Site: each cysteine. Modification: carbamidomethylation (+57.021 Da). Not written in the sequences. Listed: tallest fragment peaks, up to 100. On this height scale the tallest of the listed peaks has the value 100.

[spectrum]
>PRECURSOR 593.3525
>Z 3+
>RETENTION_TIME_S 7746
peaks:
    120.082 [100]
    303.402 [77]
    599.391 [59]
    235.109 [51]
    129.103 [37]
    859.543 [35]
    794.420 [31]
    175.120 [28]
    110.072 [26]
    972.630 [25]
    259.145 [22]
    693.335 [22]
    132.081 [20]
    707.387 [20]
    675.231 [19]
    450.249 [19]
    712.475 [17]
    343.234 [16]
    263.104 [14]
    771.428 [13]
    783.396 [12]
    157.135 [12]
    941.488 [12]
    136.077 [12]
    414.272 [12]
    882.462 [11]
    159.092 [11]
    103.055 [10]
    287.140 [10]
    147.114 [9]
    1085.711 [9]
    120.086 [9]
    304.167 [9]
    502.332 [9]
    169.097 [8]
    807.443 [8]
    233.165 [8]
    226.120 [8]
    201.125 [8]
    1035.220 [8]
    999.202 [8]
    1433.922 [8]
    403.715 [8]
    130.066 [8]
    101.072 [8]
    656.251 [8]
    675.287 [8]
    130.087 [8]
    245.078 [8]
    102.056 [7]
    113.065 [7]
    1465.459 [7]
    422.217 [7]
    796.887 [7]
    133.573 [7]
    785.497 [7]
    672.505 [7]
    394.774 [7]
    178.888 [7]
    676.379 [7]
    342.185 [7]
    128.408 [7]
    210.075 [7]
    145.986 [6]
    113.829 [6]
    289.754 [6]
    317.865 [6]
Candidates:
  KDPNTHLIFLPTLLR	very high
Elemental formula: C83H136N22O21
Calculated monoisotopic mass: 1777.0250 Da
Precursor mass error: +6.0 ppm
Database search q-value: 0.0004
Organism: Drosophila melanogaster
Residues the ladder does not order: K1-H6, P11-L14
Assigned peaks:
110.07 imm H
120.08 imm F
175.12 y1
226.12 b2-H2O
403.72 b7^2
599.39 y5
676.38 internal PNTHLI
693.34 b6
712.48 y6
859.54 y7
972.63 y8
1085.71 y9

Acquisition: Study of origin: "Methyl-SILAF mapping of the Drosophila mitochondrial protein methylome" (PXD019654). In terms of species, the sample is from Drosophila melanogaster. Digestion of the proteins employed trypsin. MS2 fragmentation method: HCD.